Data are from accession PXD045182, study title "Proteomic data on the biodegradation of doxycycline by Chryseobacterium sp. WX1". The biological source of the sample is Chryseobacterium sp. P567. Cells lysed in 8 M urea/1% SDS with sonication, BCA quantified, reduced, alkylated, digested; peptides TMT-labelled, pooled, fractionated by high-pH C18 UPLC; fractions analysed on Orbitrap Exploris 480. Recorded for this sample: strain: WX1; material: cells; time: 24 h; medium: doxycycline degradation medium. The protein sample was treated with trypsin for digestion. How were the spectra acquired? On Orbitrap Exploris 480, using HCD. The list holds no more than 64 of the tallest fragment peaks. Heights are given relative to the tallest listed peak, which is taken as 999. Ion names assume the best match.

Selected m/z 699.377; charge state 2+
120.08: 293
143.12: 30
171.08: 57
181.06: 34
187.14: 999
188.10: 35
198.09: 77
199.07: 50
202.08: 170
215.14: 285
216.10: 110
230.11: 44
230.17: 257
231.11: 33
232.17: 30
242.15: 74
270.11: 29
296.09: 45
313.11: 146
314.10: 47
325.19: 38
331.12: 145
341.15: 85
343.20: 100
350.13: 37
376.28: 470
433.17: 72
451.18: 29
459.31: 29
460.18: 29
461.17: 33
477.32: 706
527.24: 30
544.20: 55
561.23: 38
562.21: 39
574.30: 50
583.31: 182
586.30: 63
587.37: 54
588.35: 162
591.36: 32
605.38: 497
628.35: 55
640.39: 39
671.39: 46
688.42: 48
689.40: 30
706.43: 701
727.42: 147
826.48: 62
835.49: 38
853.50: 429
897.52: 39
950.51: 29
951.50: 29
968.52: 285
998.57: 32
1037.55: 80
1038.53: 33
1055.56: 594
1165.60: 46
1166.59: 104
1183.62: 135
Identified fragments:
- y1 +K(+229.16), 376.28
- y2 +T, 477.32
- y3 +Q, 605.38
- y4 +T, 706.43
- y5 +F, 853.50
- y6 +D, 968.52
- y7 +S, 1055.56
- y8 +Q, 1183.62
- b2 +TL, 215.14
- b3 +Q, 343.20
- y2-H2O, 459.31
- y3-H2O, 587.37
- y3-NH3, 588.35
- y4-H2O, 688.42
- y4-NH3, 689.40
- y5-H2O, 835.49
- y6-H2O, 950.51
- y6-NH3, 951.50
- y7-H2O, 1037.55
- y7-NH3, 1038.53
- y8-H2O, 1165.60
- y8-NH3, 1166.59
- y8-H2O++, 583.31
- b3-H2O, 325.19
- b5-H2O, 527.24
- a2, 187.14
- QS-CO internal, 188.10
- QS-H2O internal, 198.09
- QS internal, 216.10
- TQ internal, 230.11
- LQ internal, 242.15
- QSD-H2O internal, 313.11
- QSD internal, 331.12
- SDF internal, 350.13
- SDFT internal, 451.18
- Imm-F, 120.08
- cleaved tag, 230.17
First choice: TLQSDFTQTK(+229.16)
Est. probability: 0.99
Not ruled out: n/a
Mods: a TMT 6/10/11-plex tag on K10; Chemical formula: C58[13C]4H101N14[15N]O21; Theoretical neutral mass: 1396.7401 Da; Explained intensity: 84%; Bonds covered: 8 of 9; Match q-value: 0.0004; Residues whose order the peaks leave open: T1-L2